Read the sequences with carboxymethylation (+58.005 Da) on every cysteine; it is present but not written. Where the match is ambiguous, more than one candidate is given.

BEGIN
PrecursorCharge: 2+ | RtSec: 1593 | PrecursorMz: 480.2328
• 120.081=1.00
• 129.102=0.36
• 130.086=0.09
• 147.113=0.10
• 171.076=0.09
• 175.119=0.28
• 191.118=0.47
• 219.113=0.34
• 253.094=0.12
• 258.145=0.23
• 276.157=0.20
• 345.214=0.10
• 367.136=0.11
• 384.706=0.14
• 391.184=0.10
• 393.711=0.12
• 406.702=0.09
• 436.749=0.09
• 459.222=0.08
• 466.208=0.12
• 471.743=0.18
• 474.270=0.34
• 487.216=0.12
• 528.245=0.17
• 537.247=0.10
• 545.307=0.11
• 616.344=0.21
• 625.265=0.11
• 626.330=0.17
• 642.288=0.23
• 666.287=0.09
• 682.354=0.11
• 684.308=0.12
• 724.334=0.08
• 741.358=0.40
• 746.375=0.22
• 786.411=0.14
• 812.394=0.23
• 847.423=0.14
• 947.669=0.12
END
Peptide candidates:
#1 FAVNHDEK: 0.99
Modifications: none; Formula: C42H62N12O14; Error: +0.2 ppm; Intensity explained: 61%; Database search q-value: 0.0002; Protein match: Rho GTPase-activating protein 12 (ARHGAP12, Q8IWW6); Residues: 705-712; Residues whose order the peaks leave open: none
Fragment matches: 120.081 Imm-F, 129.102 y1-18, 130.086 y1-17, 147.113 y1, 191.118 a2, 219.113 b2, 253.094 HD internal, 258.145 y2-18, 276.157 y2, 367.136 NHD internal, 391.184 y3, 406.702 y7^2+, 466.208 VNHD internal, 528.245 y4, 625.265 y5-17, 642.288 y5, 684.308 b6, 724.334 y6-17, 741.358 y6, 812.394 y7

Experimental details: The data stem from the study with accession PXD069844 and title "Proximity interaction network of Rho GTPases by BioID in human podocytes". The analysed material came from Homo sapiens. Recorded for this sample: material: immortalized podocytes, streptavidin pulldown; treatment: BioID bait Rac1; genotype: nucleotide-free mutant. The proteins had been digested by trypsin. The mass spectrometer was Orbitrap Fusion.